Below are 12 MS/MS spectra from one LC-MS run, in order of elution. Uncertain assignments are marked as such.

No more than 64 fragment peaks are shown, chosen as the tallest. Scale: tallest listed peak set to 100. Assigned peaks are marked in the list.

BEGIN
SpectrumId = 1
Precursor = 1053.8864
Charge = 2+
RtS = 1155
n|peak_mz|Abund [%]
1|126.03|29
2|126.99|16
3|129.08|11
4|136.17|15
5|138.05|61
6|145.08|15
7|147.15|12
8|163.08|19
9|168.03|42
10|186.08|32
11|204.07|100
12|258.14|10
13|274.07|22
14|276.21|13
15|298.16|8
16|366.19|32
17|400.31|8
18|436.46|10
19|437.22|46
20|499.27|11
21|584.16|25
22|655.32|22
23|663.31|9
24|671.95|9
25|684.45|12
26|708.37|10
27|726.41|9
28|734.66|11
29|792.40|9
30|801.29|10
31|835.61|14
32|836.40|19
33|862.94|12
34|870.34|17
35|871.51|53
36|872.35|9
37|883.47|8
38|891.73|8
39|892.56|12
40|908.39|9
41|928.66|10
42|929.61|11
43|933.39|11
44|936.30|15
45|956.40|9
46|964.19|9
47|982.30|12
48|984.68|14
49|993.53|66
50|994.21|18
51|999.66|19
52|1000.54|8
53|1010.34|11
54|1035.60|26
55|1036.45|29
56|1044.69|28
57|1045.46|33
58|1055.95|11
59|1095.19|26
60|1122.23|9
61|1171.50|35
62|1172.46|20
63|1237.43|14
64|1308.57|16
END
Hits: unknown

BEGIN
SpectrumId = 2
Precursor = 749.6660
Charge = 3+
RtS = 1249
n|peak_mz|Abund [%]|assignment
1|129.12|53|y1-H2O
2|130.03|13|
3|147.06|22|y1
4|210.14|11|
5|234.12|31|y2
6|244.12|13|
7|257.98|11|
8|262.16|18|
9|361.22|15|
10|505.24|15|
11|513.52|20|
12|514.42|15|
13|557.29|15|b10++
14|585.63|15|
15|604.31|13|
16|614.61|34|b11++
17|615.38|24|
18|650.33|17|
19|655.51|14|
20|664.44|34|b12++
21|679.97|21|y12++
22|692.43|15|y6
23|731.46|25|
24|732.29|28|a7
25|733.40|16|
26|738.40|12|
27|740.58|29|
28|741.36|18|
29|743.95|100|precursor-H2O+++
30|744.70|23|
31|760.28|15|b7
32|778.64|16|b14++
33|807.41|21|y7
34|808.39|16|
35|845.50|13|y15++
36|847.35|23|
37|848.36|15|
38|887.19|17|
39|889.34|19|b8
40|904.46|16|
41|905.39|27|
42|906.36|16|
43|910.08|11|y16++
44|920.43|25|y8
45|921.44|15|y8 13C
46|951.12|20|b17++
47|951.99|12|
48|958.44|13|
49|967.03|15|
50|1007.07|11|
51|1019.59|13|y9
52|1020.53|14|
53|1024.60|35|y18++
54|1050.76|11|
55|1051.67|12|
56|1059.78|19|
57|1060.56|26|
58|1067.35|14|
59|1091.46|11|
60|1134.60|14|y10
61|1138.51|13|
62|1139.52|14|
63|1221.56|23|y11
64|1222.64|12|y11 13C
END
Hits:
1. KANDESN(+0.98)EHSDVIDSQ(+0.98)ELSK: fairly confident, 90%
2. KAN(+0.98)DESNEHSDVIDSQ(+0.98)ELSK: doubtful, 10%
Matched intensity: 48% | Cleavages seen: 14 of 19 | Source protein: Osteopontin (SPP1, P10451) | Stretches of unproven order: K1-A2, N3-D4, S6-N7, S15-E17

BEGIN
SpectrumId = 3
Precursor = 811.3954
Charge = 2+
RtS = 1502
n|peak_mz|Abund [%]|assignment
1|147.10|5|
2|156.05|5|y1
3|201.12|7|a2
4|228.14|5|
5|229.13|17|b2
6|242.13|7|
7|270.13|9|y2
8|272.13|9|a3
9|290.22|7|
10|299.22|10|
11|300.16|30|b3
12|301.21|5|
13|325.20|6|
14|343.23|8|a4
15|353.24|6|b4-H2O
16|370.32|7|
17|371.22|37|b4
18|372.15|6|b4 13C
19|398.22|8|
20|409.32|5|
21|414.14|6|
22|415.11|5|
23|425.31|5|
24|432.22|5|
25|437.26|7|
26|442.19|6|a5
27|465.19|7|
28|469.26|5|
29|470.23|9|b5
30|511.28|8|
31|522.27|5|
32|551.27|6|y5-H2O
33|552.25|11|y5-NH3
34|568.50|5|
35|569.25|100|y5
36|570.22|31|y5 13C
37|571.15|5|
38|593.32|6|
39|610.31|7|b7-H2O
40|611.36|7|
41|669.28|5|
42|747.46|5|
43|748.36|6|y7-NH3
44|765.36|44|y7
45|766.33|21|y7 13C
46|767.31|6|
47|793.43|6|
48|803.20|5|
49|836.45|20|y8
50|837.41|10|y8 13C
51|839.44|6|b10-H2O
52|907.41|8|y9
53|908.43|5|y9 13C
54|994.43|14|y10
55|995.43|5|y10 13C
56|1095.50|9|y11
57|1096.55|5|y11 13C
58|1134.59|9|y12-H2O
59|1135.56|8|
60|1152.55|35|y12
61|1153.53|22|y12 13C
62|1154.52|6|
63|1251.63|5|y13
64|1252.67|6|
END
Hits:
1. VQ(+0.98)AAVGTSAAPVPSDNH: confident, 98%
Matched intensity: 74% | Cleavages seen: 12 of 16 | Source protein: Apolipoprotein E (APOE, P02649) | Stretches of unproven order: V1-Q2, P11-V12, P13-D15

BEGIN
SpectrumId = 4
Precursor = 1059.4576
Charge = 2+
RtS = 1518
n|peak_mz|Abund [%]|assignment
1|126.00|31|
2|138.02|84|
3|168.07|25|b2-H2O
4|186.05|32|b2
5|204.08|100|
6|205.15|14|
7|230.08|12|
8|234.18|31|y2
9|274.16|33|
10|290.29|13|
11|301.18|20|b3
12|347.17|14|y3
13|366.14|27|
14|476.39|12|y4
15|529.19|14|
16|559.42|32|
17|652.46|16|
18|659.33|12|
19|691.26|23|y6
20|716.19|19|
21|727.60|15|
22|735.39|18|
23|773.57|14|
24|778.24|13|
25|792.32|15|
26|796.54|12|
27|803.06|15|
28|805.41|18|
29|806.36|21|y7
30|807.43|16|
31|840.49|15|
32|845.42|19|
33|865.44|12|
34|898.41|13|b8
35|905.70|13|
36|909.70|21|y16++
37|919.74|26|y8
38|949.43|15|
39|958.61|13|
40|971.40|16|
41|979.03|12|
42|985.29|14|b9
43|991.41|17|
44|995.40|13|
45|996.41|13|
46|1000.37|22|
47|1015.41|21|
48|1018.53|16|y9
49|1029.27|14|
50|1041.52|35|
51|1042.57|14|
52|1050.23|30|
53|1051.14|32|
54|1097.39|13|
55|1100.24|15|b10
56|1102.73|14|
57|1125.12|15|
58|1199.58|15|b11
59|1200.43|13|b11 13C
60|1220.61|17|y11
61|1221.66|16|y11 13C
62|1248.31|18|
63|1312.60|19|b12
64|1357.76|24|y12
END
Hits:
1. ANDESN(+0.98)EHSDVIDSQELSK: fairly confident, 90%
Matched intensity: 29% | Cleavages seen: 12 of 18 | Source protein: Osteopontin (SPP1, P10451) | Stretches of unproven order: A1-N2, E4-E7, S14-Q15, S18-K19

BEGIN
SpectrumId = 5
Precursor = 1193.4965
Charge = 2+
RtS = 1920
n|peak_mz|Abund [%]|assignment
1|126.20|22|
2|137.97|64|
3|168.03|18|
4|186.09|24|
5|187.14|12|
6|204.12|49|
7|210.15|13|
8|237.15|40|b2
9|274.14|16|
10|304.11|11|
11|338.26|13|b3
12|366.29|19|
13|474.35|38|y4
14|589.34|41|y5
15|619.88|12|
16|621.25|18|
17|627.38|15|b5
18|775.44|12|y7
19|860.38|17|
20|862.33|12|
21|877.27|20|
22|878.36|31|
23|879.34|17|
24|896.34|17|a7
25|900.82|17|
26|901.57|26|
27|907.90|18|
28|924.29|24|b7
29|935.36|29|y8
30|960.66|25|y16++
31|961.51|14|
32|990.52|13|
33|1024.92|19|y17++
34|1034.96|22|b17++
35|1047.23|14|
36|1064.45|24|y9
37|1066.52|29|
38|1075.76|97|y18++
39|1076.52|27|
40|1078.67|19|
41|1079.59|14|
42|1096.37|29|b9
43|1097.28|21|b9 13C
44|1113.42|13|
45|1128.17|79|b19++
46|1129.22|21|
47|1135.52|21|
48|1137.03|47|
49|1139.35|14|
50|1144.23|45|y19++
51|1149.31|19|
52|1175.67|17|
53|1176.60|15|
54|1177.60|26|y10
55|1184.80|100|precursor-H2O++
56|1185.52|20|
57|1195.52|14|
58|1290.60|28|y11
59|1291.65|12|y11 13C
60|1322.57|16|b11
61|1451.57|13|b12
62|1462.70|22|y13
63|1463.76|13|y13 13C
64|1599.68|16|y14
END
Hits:
1. VHTEC(+57.02)C(+57.02)HGDLLEC(+57.02)ADDRADL: confident, 99%
Matched intensity: 52% | Cleavages seen: 16 of 19 | Source protein: Albumin (ALB, P02768) | Stretches of unproven order: G8-D9, A14-D15, A18-D19

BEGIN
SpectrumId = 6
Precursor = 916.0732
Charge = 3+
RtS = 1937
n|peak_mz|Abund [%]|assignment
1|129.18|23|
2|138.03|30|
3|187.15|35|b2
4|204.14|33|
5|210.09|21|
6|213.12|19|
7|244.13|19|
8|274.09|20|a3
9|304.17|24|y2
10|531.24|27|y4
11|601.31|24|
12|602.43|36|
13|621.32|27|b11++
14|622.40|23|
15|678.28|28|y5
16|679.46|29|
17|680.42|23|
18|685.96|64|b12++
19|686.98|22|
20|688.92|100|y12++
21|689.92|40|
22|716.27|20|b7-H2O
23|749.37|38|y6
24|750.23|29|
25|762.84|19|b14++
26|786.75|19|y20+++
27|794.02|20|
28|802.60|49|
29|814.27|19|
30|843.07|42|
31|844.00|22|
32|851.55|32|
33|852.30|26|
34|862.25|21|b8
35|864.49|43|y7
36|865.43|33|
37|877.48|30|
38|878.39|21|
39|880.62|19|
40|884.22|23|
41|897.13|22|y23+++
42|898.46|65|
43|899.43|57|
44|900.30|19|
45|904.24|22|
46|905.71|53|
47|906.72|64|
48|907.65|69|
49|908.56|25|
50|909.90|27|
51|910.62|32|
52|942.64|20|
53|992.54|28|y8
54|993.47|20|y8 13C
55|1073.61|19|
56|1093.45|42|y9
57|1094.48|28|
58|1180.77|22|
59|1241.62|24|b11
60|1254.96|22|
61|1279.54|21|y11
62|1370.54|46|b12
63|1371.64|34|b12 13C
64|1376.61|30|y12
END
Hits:
1. GEDSSEEKHLEEPGETQN(+0.98)AFLNER: fairly confident, 90%
2. GEDSSEEKHLEEPGETQNAFLN(+0.98)ER: doubtful, 5%
Matched intensity: 38% | Cleavages seen: 15 of 23 | Source protein: Secretogranin-1 (CHGB, P05060) | Stretches of unproven order: D3-S4, S5-K8, H9-E11, L21-N22, E23-R24

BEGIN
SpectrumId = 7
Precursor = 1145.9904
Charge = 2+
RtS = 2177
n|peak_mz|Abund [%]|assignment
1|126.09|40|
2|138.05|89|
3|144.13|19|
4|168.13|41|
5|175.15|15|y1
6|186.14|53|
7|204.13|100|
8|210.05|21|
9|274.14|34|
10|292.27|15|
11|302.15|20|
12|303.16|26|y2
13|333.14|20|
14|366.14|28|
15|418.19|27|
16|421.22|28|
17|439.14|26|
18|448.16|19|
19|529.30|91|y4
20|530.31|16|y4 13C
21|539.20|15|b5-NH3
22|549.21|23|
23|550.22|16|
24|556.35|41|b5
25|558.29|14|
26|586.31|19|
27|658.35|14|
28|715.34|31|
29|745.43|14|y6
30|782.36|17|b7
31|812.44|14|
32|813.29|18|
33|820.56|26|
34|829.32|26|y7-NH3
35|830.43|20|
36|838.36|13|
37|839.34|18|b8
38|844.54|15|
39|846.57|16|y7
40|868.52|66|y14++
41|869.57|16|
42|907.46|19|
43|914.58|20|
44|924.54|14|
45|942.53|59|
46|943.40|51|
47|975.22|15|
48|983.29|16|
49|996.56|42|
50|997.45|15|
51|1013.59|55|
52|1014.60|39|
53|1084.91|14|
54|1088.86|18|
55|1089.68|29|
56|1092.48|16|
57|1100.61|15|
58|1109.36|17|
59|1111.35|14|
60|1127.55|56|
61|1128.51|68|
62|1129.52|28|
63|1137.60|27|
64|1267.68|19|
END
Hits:
1. NPDNDPQ(+0.98)GPWC(+57.02)YTTDPEKR: fairly confident, 90%
Matched intensity: 20% | Cleavages seen: 8 of 18 | Source protein: Plasminogen (PLG, P00747) | Stretches of unproven order: N1-D5, P6-Q7, P9-Y12, T14-D15, P16-E17

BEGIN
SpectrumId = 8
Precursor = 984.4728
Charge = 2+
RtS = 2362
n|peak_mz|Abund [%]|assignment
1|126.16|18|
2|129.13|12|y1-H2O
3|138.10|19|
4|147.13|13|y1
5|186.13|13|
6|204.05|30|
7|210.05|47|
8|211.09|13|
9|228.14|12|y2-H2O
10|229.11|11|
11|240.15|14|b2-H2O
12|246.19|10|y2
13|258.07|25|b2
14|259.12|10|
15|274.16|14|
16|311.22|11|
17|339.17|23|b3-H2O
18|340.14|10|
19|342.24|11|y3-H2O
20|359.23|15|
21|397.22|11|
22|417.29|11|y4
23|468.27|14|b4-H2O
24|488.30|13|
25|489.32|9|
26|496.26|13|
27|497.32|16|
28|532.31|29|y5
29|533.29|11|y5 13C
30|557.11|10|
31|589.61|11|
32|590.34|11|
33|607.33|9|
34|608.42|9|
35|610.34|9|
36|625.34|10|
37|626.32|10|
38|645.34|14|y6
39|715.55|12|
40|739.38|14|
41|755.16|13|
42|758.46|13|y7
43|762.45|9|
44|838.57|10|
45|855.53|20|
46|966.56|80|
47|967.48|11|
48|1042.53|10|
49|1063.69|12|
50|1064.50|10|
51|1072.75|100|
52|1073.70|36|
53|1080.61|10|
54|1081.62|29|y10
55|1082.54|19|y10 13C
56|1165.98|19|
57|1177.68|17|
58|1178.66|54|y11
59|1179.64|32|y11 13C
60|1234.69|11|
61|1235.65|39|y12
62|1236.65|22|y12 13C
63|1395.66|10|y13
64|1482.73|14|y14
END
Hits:
1. EQVQ(+0.98)SC(+57.02)GPPPELLN(+0.98)GNVK: fairly confident, 85%
2. EQ(+0.98)VQSC(+57.02)GPPPELLN(+0.98)GNVK: doubtful, 10%
Matched intensity: 37% | Cleavages seen: 12 of 17 | Source protein: Complement factor H (CFH, P08603) | Stretches of unproven order: E1-Q2, V3-Q4, P9-E11, G15-N16

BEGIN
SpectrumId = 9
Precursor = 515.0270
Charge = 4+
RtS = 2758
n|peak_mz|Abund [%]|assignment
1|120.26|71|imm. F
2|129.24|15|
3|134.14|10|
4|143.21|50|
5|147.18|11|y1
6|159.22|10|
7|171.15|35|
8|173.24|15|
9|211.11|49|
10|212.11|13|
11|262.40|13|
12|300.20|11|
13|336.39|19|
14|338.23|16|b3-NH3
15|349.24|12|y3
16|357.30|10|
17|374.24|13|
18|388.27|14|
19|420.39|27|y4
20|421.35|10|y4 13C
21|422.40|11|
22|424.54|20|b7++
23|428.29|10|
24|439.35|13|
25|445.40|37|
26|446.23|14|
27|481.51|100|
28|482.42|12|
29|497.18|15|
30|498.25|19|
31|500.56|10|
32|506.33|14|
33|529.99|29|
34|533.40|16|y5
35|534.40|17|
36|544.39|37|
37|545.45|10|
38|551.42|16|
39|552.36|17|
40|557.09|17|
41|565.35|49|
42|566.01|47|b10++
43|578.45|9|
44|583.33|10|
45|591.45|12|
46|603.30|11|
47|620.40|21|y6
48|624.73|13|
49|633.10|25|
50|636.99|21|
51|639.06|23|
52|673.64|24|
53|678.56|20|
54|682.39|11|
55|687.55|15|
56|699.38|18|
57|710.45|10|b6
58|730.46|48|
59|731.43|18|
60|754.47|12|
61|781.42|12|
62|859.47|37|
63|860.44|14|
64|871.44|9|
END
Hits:
1. VRVELLHN(+0.98)PAFC(+57.02)SLATTK: leaning, 75%
2. VRVELLHNPAFC(+57.02)SLATTK with an M+1 precursor: doubtful, 10%
Source protein: Complement C3 (C3, P01024)

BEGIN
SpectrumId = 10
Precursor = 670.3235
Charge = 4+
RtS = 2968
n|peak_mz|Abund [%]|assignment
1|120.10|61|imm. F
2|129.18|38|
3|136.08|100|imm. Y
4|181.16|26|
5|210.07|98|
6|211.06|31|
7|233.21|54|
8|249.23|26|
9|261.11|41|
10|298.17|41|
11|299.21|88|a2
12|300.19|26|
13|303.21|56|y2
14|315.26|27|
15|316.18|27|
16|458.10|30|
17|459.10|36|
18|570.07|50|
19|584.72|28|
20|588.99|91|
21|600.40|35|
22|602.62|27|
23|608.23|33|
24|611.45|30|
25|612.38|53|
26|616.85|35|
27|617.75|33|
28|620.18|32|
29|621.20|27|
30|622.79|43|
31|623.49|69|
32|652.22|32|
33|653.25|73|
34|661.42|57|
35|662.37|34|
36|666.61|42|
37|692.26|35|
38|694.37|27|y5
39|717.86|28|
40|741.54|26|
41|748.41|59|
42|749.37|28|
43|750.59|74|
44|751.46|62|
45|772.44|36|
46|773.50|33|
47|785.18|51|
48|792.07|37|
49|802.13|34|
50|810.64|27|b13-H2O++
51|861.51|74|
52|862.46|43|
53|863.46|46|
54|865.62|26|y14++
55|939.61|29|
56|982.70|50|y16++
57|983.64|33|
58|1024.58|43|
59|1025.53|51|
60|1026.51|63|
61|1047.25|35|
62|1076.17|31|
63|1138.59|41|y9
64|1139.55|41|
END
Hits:
1. YYPYQSFQTPQHPSFLFQ(+0.98)DKR: fairly confident, 95%
Matched intensity: 17% | Cleavages seen: 5 of 20 | Source protein: Galectin-3-binding protein (LGALS3BP, Q08380) | Stretches of unproven order: Y1-Q5, S6-F7, Q8-H12, P13-L16, F17-D19, K20-R21

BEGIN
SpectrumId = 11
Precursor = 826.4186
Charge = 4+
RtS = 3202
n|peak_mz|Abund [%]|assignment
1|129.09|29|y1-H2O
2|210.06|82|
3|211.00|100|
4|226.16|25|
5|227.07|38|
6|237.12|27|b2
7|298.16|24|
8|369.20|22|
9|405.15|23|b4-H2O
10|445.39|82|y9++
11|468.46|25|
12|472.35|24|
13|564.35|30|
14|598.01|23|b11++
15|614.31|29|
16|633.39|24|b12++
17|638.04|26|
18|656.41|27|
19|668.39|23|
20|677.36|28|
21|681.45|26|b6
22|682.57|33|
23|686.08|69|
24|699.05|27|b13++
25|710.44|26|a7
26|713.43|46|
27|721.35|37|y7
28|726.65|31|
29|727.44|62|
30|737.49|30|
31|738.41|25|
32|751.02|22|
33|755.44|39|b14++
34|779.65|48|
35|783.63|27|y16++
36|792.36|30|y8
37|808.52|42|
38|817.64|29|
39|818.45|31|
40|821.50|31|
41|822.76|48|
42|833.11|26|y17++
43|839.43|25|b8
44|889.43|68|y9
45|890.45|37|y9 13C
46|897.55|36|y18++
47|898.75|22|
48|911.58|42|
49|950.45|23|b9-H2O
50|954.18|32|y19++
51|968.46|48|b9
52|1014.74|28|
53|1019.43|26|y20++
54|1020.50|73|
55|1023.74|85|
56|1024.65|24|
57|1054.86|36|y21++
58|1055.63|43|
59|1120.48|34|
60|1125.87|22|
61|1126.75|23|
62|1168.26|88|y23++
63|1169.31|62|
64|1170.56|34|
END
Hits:
1. VHVSEEGTEPEAMLQ(+0.98)VLGPKPALPAGTEDTAK: fairly confident, 85%
Matched intensity: 36% | Cleavages seen: 13 of 31 | Source protein: Gelsolin (GSN, P06396) | Stretches of unproven order: V1-H2, V3-E6, G7-T8, P10-E11, L17-L23, G26-K32

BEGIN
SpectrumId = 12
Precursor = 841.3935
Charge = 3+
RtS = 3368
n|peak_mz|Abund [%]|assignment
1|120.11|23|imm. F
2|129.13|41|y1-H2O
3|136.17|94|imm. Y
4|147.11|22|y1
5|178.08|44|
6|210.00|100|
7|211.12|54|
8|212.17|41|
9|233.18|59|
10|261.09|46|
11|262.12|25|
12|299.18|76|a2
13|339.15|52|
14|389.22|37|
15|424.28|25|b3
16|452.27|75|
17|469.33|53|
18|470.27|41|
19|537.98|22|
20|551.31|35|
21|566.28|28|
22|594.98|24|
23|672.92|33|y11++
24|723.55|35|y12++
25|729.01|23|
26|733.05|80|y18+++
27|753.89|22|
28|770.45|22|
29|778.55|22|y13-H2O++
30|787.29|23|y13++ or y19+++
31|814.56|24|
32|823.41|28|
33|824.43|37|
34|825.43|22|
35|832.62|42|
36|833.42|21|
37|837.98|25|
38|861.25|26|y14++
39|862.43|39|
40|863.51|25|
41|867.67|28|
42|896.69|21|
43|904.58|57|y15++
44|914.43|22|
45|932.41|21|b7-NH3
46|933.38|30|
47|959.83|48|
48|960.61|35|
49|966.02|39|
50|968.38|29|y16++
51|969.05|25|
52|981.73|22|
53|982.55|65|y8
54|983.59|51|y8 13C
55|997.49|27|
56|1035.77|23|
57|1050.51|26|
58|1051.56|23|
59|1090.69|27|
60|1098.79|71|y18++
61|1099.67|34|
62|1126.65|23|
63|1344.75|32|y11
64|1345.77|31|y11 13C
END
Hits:
1. YYPYQSFQTPQHPSFLFQ(+0.98)DK: fairly confident, 95%
Matched intensity: 36% | Cleavages seen: 9 of 19 | Source protein: Galectin-3-binding protein (LGALS3BP, Q08380) | Stretches of unproven order: F7-Q8, P10-H12, P13-D19

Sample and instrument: Sample source (organism): Homo sapiens. CSF (1 mL) taken before anesthetic administration, centrifuged within one hour, stored at -80 °C; label-free LC-MS/MS on an Orbitrap Fusion Lumos. Experimental condition: material: cerebrospinal fluid. The peptides come from proteins digested with trypsin. How were the spectra acquired? On Orbitrap Fusion Lumos, using HCD. Fragment m/z values are accurate only to about 0.5.